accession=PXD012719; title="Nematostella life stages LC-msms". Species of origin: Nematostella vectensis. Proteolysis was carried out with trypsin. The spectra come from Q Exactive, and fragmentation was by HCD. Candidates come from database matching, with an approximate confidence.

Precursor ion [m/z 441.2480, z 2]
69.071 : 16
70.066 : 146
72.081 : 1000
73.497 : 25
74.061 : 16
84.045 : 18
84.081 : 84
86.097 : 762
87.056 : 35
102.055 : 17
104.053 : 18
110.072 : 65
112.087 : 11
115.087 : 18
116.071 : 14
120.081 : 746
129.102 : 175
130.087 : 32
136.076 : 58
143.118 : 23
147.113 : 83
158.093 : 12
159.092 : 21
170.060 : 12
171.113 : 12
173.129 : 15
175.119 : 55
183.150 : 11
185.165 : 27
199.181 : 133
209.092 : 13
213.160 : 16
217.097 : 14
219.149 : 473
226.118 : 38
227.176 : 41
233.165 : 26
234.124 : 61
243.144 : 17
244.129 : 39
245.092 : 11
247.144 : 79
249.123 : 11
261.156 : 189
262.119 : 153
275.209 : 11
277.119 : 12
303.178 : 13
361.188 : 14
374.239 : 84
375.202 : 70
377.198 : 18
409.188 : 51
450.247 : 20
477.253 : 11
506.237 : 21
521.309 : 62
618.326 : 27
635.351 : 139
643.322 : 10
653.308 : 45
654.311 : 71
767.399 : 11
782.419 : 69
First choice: VFNFLNK - almost certain
Modifications: none | Molecular formula: C43H64N10O10
Peak labels:
72.081,Imm-V
86.097,Imm-L/I
120.081,Imm-F
219.149,a2
261.156,y2
129.102,y1-H2O
262.119,int. FN
635.351,y5
374.239,y3
84.081,Imm-K-NH3
147.113,y1
247.144,b2
375.202,int. NFL
782.419,y6
521.309,y4
234.124,int. FN-CO
409.188,int. FNF
244.129,y2-NH3
87.056,Imm-N
130.087,y1-NH3
618.326,y5-NH3
243.144,y2-H2O
361.188,b3